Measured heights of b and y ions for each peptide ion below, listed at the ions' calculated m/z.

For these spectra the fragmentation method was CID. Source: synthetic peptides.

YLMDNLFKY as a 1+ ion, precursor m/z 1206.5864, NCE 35
```text
408.195 [1] b3+
457.245 [16] y3+
523.222 [19] b4+
570.329 [29] y4+
637.265 [23] b5+
684.372 [77] y5+
750.349 [100] b6+
799.398 [30] y6+
897.417 [90] b7+
930.439 [47] y7+
1025.512 [76] b8+
1043.523 [47] y8+
```

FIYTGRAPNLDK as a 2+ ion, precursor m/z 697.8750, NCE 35
```text
261.160 [18] b2+
262.140 [13] y2+
329.182 [1] y6++
375.224 [5] y3+
405.219 [1] b7++
424.223 [6] b3+
486.267 [5] y9++
489.267 [2] y4+
525.271 [3] b4+
567.799 [100] y10++
582.292 [1] b5+
586.320 [22] y5+
624.341 [17] y11++
624.822 [17] b11++
657.357 [13] y6+
738.393 [15] b6+
809.430 [21] b7+
813.458 [5] y7+
870.479 [31] y8+
906.483 [2] b8+
971.527 [40] y9+
1020.526 [10] b9+
1133.610 [33] b10+
1134.590 [82] y10+
1247.674 [1] y11+
1248.637 [45] b11+
```

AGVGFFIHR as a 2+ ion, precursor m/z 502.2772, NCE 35
```text
175.119 [19] y1+
228.134 [6] b3+
285.156 [10] b4+
286.669 [6] y4++
312.178 [43] y2+
360.203 [9] y5++
388.714 [100] y6++
415.221 [1] b8++
425.262 [47] y3+
432.224 [15] b5+
438.248 [81] y7++
466.759 [47] y8++
572.330 [96] y4+
579.293 [10] b6+
692.377 [6] b7+
719.399 [37] y5+
776.420 [85] y6+
829.436 [28] b8+
875.489 [3] y7+
932.510 [1] y8+
```

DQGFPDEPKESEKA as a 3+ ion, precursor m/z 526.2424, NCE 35
```text
218.150 [1] y2+
244.093 [15] b2+
301.114 [4] b3+
346.185 [1] y6++
347.193 [1] y3+
394.711 [4] y7++
434.225 [1] y4+
448.183 [7] b4+
459.232 [2] y8++
507.730 [1] b9++
516.746 [3] y9++
545.235 [1] b5+
563.267 [1] y5+
565.272 [56] y10++
615.767 [1] b11++
638.806 [8] y11++
660.262 [1] b6+
667.317 [100] y12++
680.289 [1] b12++
691.362 [1] y6+
731.346 [1] y13++
788.415 [1] y7+
789.305 [1] b7+
917.457 [1] y8+
1032.484 [1] y9+
1129.537 [1] y10+
1230.527 [1] b11+
```

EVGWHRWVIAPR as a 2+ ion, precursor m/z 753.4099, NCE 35
```text
229.118 [1] b2+
272.172 [5] y2+
286.140 [1] b3+
343.209 [8] y3+
371.224 [1] y6++
383.193 [1] b6++
449.275 [1] y7++
456.293 [7] y4+
472.219 [1] b4+
476.233 [3] b7++
517.804 [7] y8++
525.767 [3] b8++
555.361 [6] y5+
582.309 [3] b9++
609.278 [5] b5+
610.844 [3] y9++
617.828 [2] b10++
639.354 [7] y10++
666.354 [1] b11++
688.889 [100] y11++
741.441 [19] y6+
765.379 [4] b6+
897.542 [2] y7+
951.458 [2] b7+
1034.601 [3] y8+
1050.527 [5] b8+
1163.611 [8] b9+
1220.680 [1] y9+
1234.648 [16] b10+
1277.701 [1] y10+
1331.701 [5] b11+
```

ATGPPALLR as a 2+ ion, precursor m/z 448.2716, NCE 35
```text
173.092 [22] b2+
175.119 [4] y1+
230.114 [1] b3+
285.192 [2] y5++
288.203 [6] y2+
327.166 [3] b4+
333.719 [52] y6++
362.229 [100] y7++
401.287 [4] y3+
412.753 [15] y8++
424.219 [1] b5+
472.324 [3] y4+
495.256 [2] b6+
569.377 [21] y5+
608.340 [3] b7+
666.430 [12] y6+
721.424 [3] b8+
723.451 [88] y7+
824.499 [1] y8+
```

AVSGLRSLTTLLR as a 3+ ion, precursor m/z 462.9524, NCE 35
```text
171.113 [8] b2+
175.119 [1] y1+
201.147 [1] y3++
251.671 [1] y4++
258.145 [1] b3+
288.203 [1] y2+
302.195 [2] y5++
315.166 [1] b4+
336.195 [1] b7++
358.737 [1] y6++
392.737 [6] b8++
401.287 [2] y3+
402.253 [1] y7++
428.250 [1] b5+
443.261 [4] b9++
480.303 [2] y8++
493.785 [1] b10++
502.335 [4] y4+
536.846 [2] y9++
550.327 [1] b11++
565.356 [4] y10++
584.352 [1] b6+
603.382 [7] y5+
606.869 [1] b12++
608.872 [100] y11++
658.406 [1] y12++
671.383 [1] b7+
716.466 [1] y6+
784.468 [1] b8+
803.499 [1] y7+
885.515 [1] b9+
986.563 [1] b10+
1099.647 [1] b11+
1129.705 [1] y10+
```

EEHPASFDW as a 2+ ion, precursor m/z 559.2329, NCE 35
```text
205.097 [85] y1+
247.106 [1] b4++
259.092 [2] b2+
282.624 [1] b5++
320.124 [36] y2+
326.140 [1] b6++
396.151 [6] b3+
430.190 [2] y7++
467.193 [84] y3+
493.204 [6] b4+
494.712 [9] y8++
554.225 [1] y4+
564.241 [1] b5+
625.262 [2] y5+
651.273 [9] b6+
722.314 [9] y6+
798.342 [18] b7+
859.373 [3] y7+
913.369 [100] b8+
988.416 [3] y8+
```

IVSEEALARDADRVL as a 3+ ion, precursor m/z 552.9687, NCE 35
```text
213.160 [7] b2+
287.171 [1] y5++
300.192 [1] b3+
387.271 [1] y3+
422.735 [1] y7++
429.234 [1] b4+
458.254 [2] y8++
485.272 [4] b9++
502.298 [1] y4+
514.796 [1] y9++
542.785 [1] b10++
550.315 [1] y10++
558.277 [1] b5+
573.336 [1] y5+
578.304 [1] b11++
614.836 [4] y11++
629.314 [1] b6+
635.817 [1] b12++
679.357 [4] y12++
688.362 [3] y6+
713.868 [2] b13++
722.873 [100] y13++
742.398 [1] b7+
763.402 [3] b14++
772.407 [9] y14++
813.435 [1] b8+
844.464 [1] y7+
```

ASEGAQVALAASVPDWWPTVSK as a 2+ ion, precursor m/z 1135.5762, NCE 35
```text
333.213 [1] y3+
345.140 [1] b4+
416.178 [1] b5+
434.261 [1] y4+
531.314 [15] y5+
544.236 [1] b6+
643.305 [3] b7+
651.330 [1] y11++
714.342 [2] b8+
717.393 [8] y6+
722.367 [1] y13++
778.909 [1] y14++
814.428 [1] y15++
827.426 [6] b9+
898.463 [11] b10+
903.472 [4] y7+
963.510 [1] y18++
969.500 [15] b11+
992.020 [1] y19++
1018.499 [1] y8+
1056.532 [8] b12+
1056.542 [8] y20++
1100.058 [1] y21++
1115.552 [100] y9+
1155.600 [4] b13+
1214.620 [21] y10+
1252.653 [1] b14+
1301.652 [28] y11+
1367.680 [1] b15+
1372.690 [25] y12+
1443.727 [18] y13+
1553.759 [4] b16+
1556.811 [7] y14+
1627.848 [8] y15+
1726.916 [2] y16+
1739.839 [5] b17+
1836.891 [1] b18+
1854.975 [1] y17+
1937.939 [1] b19+
```